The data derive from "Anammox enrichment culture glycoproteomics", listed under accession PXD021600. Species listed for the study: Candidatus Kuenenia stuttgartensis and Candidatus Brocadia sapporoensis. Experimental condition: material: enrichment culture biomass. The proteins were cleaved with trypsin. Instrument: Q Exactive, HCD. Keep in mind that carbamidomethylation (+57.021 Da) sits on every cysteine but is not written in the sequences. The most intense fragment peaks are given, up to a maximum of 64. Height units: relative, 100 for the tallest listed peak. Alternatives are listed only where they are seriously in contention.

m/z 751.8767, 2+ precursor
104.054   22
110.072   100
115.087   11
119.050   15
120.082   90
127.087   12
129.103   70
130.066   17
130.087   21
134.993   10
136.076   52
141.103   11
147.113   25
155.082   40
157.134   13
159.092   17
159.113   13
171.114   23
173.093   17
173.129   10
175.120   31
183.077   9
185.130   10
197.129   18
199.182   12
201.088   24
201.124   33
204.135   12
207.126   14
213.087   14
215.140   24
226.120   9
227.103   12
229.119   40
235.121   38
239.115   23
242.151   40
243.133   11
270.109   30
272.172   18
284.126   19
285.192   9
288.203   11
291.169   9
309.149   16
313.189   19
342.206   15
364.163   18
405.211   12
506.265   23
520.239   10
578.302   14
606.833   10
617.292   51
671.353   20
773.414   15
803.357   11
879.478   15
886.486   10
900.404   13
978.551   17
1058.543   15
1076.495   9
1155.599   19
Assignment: EAFPGDIFNLHSR
Probability correct: 0.70
Competing matches: EAFPGDIFNIHSR, 0.30
Leucine and isoleucine cannot be told apart here.
Neutral mass: 1501.739 Da
Interpreted peaks for the leading candidate: 110.072 [imm H], 120.082 [imm F], 173.093 [a2+], 175.120 [y1+], 183.077 [b2-H2O+], 201.088 [b2+], 270.109 [int PGD], 578.302 [y10++], 773.414 [y6+], 886.486 [y7+], 1058.543 [y9+], 1155.599 [y10+]